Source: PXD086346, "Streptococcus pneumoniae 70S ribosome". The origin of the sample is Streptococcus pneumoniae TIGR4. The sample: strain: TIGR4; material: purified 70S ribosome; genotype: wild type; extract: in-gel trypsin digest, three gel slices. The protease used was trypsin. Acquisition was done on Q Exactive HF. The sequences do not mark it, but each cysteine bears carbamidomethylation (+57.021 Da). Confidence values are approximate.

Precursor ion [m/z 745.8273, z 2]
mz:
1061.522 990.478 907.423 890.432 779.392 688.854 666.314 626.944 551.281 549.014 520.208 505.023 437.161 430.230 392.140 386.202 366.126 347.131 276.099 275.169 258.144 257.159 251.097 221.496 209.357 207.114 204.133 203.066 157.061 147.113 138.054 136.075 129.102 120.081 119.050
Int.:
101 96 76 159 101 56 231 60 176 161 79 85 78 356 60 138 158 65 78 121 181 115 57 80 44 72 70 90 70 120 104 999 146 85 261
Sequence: SDYAM(ox)QIDFEQK
Match confidence: firm
Not ruled out: n/a
Modified residues: oxidation on M5 | Formula: C64H95N15O24S | Error: +0.4 ppm | Explained intensity: 62% | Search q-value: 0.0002 | Source protein: Oligopeptide transport ATP-binding protein AmiE (amiE, P0A2U8) | Organism: Streptococcus pneumoniae | Precursor neutral mass: 1489.640 Da
Annotated peaks: 120.08 (imm. F); 129.10 (y1-H2O); 136.08 (imm. Y); 147.11 (y1); 203.07 (b2); 257.16 (y2-H2O); 258.14 (y2-NH3); 275.17 (y2); 276.10 (M(ox)Q internal); 366.13 (b3); 386.20 (y3-H2O); 437.16 (b4); 551.28 (y4); 666.31 (y5); 779.39 (y6); 890.43 (y7-NH3); 1061.52 (y9-CH4SO)